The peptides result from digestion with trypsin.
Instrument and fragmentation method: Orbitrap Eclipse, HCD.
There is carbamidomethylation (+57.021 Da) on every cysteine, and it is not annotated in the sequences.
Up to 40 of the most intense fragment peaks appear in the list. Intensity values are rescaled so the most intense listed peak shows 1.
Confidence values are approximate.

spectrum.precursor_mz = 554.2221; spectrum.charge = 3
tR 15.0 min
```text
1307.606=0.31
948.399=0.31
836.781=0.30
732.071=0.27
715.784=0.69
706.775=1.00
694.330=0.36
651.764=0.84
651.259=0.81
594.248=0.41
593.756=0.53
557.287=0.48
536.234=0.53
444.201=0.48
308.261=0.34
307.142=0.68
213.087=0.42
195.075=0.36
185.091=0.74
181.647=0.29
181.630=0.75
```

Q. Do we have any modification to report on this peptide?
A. None to report.

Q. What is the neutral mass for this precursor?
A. It is 1659.644 Da, since (m/z − 1.00728) × 3 gives that value.

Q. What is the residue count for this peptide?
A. 13 residues long.

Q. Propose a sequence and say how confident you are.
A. ETEDDDFDHLHCK
Match confidence: 99%

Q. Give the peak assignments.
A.
| m/z | ion |
|---|---|
| 307.142 | y2 |
| 444.201 | y3 |
| 557.287 | y4 |
| 536.234 | y8^2 |
| 593.756 | y9^2 |
| 651.259 | y10^2 |
| 715.784 | y11^2 |
| 706.775 | y11-H2O^2 |
| 213.087 | b2-H2O |
| 651.764 | y10^2 iso1 |